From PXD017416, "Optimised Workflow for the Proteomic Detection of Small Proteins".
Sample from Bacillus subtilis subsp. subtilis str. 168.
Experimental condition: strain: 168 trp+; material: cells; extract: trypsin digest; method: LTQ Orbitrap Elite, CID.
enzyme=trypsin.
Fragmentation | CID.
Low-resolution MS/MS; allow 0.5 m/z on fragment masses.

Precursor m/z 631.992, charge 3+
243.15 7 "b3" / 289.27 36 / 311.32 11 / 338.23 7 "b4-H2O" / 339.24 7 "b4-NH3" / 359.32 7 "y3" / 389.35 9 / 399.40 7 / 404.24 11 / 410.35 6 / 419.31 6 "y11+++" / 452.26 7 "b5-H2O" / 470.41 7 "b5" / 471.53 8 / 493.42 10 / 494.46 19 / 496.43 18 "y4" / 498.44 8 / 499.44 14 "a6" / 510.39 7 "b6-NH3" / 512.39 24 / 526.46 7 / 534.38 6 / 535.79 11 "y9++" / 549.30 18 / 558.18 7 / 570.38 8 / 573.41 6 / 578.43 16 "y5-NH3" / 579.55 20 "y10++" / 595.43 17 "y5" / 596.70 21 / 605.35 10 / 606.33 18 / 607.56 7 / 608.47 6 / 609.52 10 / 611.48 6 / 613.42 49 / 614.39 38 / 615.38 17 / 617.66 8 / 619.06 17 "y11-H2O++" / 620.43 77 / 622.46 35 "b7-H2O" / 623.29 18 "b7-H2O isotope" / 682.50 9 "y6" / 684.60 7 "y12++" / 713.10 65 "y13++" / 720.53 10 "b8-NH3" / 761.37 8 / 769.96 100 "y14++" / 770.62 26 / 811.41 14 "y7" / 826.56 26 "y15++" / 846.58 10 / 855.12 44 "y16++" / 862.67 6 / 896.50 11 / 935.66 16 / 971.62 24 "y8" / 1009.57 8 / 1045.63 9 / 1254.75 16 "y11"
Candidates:
1) ANGLNGIPSVC(+57.02)ESVHIAR | 99%
Share of listed intensity explained: 49%; Backbone bonds with an ion: 14 of 17; From protein: Dihydroorotase (pyrC, P25995); Order not shown by the fragments: A1-N2, I16-R18